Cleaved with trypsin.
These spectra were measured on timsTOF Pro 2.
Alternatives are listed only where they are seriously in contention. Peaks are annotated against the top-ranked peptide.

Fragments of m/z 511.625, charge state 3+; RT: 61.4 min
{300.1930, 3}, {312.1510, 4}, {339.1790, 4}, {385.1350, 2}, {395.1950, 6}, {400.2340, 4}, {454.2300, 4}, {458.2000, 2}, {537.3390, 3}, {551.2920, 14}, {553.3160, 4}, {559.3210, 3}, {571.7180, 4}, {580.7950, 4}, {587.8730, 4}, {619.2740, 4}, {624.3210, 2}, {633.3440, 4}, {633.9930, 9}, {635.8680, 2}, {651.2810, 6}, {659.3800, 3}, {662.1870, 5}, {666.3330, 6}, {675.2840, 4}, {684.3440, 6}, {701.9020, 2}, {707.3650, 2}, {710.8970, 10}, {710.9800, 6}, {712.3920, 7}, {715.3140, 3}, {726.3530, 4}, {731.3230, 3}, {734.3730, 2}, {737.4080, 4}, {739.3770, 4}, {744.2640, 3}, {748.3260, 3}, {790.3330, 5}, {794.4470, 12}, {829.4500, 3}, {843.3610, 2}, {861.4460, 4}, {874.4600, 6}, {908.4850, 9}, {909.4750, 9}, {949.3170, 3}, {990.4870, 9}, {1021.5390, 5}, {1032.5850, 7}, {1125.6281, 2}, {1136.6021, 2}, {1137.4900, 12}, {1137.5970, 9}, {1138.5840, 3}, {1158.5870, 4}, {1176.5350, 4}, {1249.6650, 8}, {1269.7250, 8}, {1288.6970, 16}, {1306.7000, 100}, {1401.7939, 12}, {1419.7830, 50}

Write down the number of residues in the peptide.
13 residues.

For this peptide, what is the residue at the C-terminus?
Lysine, K.

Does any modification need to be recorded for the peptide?
Negative.

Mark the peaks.
y11 at 1306.7000, y12 at 1419.7830, y11-H2O at 1288.6970, y6 at 794.4470, y12-H2O at 1401.7939, y7 at 908.4850, y10 at 1249.6650, y5 at 666.3330, y9 at 1136.6021

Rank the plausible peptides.
IIGIDLNKDKFEK (confidence 0.98)

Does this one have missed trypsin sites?
Yes, 2: after K8 and K10.

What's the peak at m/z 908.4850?
m/z: 908.4850 | Ion: y7 | Description: the last 7 residues (NKDKFEK), charge 1+

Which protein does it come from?
All-trans-retinol dehydrogenase [NAD(+)] ADH7 (ADH7, P40394), residues 231 to 243.